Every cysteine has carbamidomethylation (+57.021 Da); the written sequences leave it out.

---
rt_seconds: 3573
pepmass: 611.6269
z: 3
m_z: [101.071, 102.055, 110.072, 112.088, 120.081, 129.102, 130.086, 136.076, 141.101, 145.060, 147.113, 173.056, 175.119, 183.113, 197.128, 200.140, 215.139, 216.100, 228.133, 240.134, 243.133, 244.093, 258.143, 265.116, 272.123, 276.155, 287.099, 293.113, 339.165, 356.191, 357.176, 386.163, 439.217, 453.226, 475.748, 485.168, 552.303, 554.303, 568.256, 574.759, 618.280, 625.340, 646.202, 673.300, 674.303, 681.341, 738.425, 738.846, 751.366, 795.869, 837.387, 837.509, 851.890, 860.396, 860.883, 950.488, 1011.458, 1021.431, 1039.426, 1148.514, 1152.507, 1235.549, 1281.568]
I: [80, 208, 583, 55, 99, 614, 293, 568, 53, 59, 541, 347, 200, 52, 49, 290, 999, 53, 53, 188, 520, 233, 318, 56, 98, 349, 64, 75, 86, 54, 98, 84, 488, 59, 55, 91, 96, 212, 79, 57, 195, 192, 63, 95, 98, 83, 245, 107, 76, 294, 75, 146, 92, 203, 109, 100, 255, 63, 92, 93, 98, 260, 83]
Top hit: IENLQSHDNTEIYEK (confident, 99%)
Elemental formula: C78H121N21O30; Monoisotopic mass: 1831.8588 Da; Error: +0.0 ppm; Intensity explained: 74%; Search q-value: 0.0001; Residues whose order the peaks leave open: L4-Q5, D8-T10
Assigned peaks: {"101.071": "imm Q", "102.055": "imm E", "110.072": "imm H", "129.102": "y1-H2O", "130.086": "y1-NH3", "136.076": "imm Y", "147.113": "y1", "200.140": "internal NL-CO", "215.139": "a2", "228.133": "internal NL", "243.133": "b2", "244.093": "internal EN", "258.143": "y2-H2O", "265.116": "internal YE-CO", "276.155": "y2", "293.113": "internal YE", "339.165": "b3-H2O", "356.191": "internal NLQ", "357.176": "b3", "439.217": "y3", "453.226": "b4-NH3", "552.303": "y4", "568.256": "b10-NH3^2+", "574.759": "y9^2+", "618.280": "y10^2+", "673.300": "y11-H2O^2+", "681.341": "y5", "738.846": "y12^2+", "795.869": "y13^2+", "851.890": "y14-NH3^2+", "860.396": "y14^2+", "1011.458": "y8", "1148.514": "y9", "1152.507": "b10", "1235.549": "y10", "1281.568": "b11"}

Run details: The protein sample was treated with trypsin for digestion. The mass spectrometer was Q Exactive.